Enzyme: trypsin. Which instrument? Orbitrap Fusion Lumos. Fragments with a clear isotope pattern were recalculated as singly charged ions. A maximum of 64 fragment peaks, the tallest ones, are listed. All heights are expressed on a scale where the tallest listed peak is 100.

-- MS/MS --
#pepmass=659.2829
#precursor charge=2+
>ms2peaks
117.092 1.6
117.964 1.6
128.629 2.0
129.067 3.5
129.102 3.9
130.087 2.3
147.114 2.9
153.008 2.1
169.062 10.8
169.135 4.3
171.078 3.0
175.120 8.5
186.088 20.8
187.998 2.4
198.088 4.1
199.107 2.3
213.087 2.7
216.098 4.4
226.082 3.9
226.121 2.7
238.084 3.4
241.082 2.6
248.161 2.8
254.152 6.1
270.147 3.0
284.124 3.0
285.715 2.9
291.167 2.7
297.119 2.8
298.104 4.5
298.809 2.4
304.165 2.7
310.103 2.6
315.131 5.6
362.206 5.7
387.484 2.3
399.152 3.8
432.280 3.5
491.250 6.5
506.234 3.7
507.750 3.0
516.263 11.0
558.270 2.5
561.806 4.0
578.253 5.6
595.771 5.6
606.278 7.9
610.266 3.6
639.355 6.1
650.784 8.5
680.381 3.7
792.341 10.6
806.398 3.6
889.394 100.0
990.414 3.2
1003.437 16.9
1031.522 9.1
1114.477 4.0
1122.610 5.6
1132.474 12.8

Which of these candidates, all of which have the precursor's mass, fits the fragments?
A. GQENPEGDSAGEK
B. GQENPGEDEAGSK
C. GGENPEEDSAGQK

B = GQENPGEDEAGSK.

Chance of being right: 99%
Assignments: [(129.067, "internal-AG"), (129.102, "y1-H2O+"), (130.087, "y1-NH3+"), (147.114, "y1+"), (169.062, "b2-NH3+"), (186.088, "b2+"), (198.088, "internal-AGS-H2O"), (216.098, "internal-AGS"), (284.124, "internal-PGE"), (291.167, "y3+"), (297.119, "b3-H2O+"), (298.104, "b3-NH3+"), (315.131, "b3+"), (362.206, "y4+"), (399.152, "internal-PGED"), (491.250, "y5+"), (606.278, "y6+"), (792.341, "y8+"), (889.394, "y9+"), (1003.437, "y10+"), (1114.477, "y11-H2O+"), (1132.474, "y11+")]